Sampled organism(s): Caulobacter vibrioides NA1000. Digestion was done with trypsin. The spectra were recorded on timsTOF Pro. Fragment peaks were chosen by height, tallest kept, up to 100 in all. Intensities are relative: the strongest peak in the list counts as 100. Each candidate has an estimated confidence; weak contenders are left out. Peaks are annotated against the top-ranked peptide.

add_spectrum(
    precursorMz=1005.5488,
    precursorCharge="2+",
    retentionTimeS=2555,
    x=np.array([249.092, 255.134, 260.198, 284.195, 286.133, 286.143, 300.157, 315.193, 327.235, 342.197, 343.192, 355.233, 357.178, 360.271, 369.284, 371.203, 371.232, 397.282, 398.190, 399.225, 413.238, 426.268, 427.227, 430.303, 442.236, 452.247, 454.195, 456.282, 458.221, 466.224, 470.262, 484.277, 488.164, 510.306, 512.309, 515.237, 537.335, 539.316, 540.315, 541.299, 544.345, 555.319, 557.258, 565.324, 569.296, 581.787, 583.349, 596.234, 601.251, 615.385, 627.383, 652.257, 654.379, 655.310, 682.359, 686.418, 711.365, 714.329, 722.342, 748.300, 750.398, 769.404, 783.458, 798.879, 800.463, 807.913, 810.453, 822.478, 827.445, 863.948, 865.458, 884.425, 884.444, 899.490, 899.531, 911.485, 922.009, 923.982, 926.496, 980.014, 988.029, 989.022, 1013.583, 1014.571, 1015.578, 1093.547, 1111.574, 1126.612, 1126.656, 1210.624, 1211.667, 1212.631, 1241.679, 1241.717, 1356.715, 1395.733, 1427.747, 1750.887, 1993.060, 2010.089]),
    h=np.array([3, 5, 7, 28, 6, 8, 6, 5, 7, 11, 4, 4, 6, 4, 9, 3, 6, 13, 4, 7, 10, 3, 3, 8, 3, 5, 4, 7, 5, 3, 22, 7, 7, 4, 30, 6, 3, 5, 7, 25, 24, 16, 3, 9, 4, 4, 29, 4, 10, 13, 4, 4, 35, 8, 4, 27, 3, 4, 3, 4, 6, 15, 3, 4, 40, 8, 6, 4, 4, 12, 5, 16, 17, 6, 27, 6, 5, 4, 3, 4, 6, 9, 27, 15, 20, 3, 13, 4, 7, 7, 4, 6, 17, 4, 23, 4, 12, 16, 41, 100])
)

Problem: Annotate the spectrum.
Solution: y2 260.198 | y4 430.303 | y5 544.345 | y6 615.385 | y7 686.418 | y8 800.463 | y9 899.531 | y10 1013.583 | y11 1126.656 | y12 1241.679 | y13 1356.715 | y14 1427.747 | y17++ 863.948 | b3 284.195 | b4 397.282 | b5 512.309 | b6 583.349 | b7 654.379 | b8 769.404 | b9 884.444 | b11 1111.574 | b12 1210.624 | b14 1395.733 | b18 1750.887 | y11-NH3++ 555.319 | y18-H2O++ 911.485 | b6-H2O 565.324 | b11-H2O 1093.547 | a4 369.284 | p 2010.089 | internal IDA 300.157 | internal AIID 413.238

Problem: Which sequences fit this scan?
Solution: VAIIDAADDLNVNAANAVLK
Certainty: secure